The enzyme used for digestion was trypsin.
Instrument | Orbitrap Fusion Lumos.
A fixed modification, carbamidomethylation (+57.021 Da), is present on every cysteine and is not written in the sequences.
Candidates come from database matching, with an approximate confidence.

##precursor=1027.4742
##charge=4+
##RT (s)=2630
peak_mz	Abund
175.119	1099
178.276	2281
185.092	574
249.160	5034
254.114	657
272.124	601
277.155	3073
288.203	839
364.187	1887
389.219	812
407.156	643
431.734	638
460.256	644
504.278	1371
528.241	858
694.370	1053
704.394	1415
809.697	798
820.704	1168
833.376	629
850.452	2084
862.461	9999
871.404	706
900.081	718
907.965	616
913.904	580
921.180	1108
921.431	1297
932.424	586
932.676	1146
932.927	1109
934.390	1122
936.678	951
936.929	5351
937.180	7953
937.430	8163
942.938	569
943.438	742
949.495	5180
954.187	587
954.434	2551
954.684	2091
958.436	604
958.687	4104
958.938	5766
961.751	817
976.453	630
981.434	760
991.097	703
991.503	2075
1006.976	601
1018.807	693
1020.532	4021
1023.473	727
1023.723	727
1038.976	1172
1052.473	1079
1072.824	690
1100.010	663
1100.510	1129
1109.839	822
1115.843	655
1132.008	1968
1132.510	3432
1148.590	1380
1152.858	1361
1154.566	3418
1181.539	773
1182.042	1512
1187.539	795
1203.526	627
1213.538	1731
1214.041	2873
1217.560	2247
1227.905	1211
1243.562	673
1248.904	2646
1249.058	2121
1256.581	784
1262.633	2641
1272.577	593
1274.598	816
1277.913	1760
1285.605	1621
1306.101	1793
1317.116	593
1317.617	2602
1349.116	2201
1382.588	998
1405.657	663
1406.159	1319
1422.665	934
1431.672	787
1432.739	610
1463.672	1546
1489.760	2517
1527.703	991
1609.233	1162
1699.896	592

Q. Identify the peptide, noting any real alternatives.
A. LYSPSSQQYQDISIAYGEHLM[Oxidation]QEHMYEPAGLMFAR
Match confidence: 98%
Other candidates: none found

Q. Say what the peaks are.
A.
- 862.461: y(8)
- 249.160: a(2)
- 1132.510: y(19)^2 iso1
- 1154.566: y(10)
- 277.155: b(2)
- 1214.041: y(20)^2 iso1
- 1349.116: y(23)^2
- 1249.058: y(21)^2
- 991.503: y(9)
- 1132.008: y(19)^2
- 364.187: b(3)
- 1213.538: y(20)^2
- 1285.605: y(11)
- 1182.042: y(20)-CH4SO^2 iso1
- 1406.159: y(24)^2 iso1
- 1038.976: y(17)^2
- 1100.510: y(19)-CH4SO^2 iso1
- 175.119: y(1)
- 694.370: y(6)
- 936.678: y(32)^4
- 1422.665: y(12)
- 528.241: int PSSQQ
- 1181.539: y(20)-CH4SO^2
- 1072.824: y(27)^3
- 1405.657: y(24)^2
- 1100.010: y(19)-CH4SO^2
- 254.114: int SPS-H2O
- 407.156: int YQD
- 431.734: y(8)^2
- 958.436: y(33)^4
- 1006.976: y(17)-CH4SO^2
- 272.124: int SPS
- 1317.116: y(23)-CH4SO^2
- 913.904: y(15)^2